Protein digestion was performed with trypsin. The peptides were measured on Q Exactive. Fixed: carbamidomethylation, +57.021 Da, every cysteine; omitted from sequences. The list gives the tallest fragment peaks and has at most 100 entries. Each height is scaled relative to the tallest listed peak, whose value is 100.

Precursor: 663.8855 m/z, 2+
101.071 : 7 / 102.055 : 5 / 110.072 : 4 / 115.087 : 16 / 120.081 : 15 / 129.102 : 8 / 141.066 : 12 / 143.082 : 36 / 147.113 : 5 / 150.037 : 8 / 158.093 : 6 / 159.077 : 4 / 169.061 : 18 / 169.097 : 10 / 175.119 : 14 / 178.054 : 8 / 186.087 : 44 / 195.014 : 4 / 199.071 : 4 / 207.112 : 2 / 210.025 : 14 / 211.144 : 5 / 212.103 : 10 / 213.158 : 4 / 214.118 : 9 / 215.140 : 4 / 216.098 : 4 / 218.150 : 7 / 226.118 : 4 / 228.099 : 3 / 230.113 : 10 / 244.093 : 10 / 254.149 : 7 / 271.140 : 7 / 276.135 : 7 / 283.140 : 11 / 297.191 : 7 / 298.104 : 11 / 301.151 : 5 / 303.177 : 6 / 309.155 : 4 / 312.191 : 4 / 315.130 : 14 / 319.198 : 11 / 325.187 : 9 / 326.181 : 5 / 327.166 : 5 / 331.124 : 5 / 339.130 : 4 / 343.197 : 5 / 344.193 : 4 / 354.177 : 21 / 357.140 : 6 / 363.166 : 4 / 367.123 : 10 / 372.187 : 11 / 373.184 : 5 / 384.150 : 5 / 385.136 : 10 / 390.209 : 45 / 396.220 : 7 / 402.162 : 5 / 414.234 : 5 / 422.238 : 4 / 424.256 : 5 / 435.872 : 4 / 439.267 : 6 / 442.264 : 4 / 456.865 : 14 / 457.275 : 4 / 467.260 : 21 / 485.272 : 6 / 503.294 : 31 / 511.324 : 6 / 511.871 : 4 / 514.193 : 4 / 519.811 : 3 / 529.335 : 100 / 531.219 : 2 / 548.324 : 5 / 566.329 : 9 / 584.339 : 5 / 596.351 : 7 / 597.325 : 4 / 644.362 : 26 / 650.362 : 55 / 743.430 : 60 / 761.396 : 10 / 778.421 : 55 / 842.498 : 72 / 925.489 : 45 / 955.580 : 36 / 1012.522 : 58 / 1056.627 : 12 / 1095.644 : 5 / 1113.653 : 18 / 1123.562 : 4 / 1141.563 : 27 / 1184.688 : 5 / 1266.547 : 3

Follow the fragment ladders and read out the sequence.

Precursor: m/z 663.8855; charge: 2+; neutral mass: 1325.756 Da.

y ladder, read from the C-terminal end, beginning with water plus a proton (19.018):
y1 147.113: +128.095 = K
y2 218.150: +71.037 = A
y3 319.198: +101.048 = T
y5 529.335: +210.137 = a gap consistent with L/I + P
y6 644.362: +115.027 = D
y7 743.430: +99.068 = V
y8 842.498: +99.068 = V
y9 955.580: +113.082 = L/I
y10 1056.627: +101.047 = T
y11 1113.653: +57.026 = G
y12 1184.688: +71.035 = A
Beyond the last y ion, up to the whole peptide (MH+): 142.08 = a mass that would fit A + A

Stepping through the b ions from the N-terminus, beginning from a proton (1.007):
b2 143.082: +142.075 = a mass that would fit A + A
b3 214.118: +71.036 = A
b4 271.140: +57.022 = G
b5 372.187: +101.047 = T
b6 485.272: +113.085 = L/I
b7 584.339: +99.067 = V

So far the sequence reads <gap 142.075>AGTLVVD<gap 210.137>TAK, with masses in place of the unread parts. L stands for leucine or isoleucine, which have the same mass.

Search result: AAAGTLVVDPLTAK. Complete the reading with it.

AA weighs 142.074, for the gap of 142.075.
PL weighs 210.137, for the gap of 210.137.
Total: 1325.755 Da calculated, 1325.756 Da from the precursor.

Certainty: 0.99
Labelled peaks:
a2: 115.087
y1-H2O: 129.102
b2: 143.082
y1: 147.113
internal AGT-H2O: 212.103
b3: 214.118
y2: 218.150
internal AGT: 230.113
b4: 271.140
internal AAGT: 301.151
internal PLT: 312.191
y3: 319.198
internal AGTL: 343.197
a5: 344.193
b5-H2O: 354.177
b5: 372.187
a6: 457.275
b6-H2O: 467.260
b6: 485.272
y5-H2O: 511.324
y10-H2O 2+: 519.811
y5: 529.335
y11-H2O 2+: 548.324
b7-H2O: 566.329
b7: 584.339
y6: 644.362
y7: 743.430
y8: 842.498
y9: 955.580
y10: 1056.627
y11-H2O: 1095.644
y11: 1113.653
y12: 1184.688
Apparently also in the isolation window: ANESFQFLSQR [z=2] - y1 175.119, b2 186.087, y2 303.177, b3 315.130, y3 390.209, b4 402.162, y4 503.294, y5 650.362, y6 778.421, y7 925.489, y8 1012.522, y9 1141.563